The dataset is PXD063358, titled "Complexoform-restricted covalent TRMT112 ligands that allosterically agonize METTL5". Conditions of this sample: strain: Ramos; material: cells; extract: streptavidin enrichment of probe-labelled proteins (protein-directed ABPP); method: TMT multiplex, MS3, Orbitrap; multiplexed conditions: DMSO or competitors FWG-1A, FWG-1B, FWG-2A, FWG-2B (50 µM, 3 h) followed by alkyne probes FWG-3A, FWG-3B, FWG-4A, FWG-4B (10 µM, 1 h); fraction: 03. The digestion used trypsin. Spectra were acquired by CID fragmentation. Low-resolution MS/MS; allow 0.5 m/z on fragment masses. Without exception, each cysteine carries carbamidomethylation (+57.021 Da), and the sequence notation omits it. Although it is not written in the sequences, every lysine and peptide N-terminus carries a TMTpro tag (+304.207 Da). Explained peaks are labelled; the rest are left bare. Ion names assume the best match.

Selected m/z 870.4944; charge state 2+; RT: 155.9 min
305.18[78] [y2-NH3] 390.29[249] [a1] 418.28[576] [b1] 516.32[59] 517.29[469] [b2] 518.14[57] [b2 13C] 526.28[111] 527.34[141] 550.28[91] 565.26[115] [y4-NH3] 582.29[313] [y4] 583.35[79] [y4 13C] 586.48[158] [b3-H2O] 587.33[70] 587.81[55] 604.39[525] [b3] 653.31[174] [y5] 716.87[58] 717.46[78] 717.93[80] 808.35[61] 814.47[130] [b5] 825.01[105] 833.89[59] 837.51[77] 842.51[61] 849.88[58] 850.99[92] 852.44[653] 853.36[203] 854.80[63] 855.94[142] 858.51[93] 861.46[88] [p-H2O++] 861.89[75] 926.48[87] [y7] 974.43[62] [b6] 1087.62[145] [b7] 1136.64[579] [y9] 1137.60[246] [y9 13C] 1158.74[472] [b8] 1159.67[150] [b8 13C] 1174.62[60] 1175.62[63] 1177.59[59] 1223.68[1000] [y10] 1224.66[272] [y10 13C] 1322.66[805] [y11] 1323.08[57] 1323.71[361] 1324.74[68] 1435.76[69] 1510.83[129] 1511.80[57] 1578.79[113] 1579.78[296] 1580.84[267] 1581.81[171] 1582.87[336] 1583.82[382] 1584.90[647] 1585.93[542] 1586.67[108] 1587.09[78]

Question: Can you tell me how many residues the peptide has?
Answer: The peptide has 12 residues.

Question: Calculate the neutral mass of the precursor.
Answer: With 1.00728 as the proton mass, (m/z − 1.00728) × 2 = 1738.974 Da.

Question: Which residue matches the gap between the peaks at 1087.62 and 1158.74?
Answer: The two peaks differ by 71.12; this matches alanine (A), residue mass 71.04.

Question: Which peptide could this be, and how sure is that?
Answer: LVSPLCLAPYFR - very high, 99%

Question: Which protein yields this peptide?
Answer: Fanconi anemia group D2 protein (FANCD2, Q9BXW9), residues 724 to 735.

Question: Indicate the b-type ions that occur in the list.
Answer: b1, b2, b3, b5, b6, b7 and b8.

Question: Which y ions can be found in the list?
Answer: y4, y5, y7, y9, y10 and y11.

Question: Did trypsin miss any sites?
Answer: None present.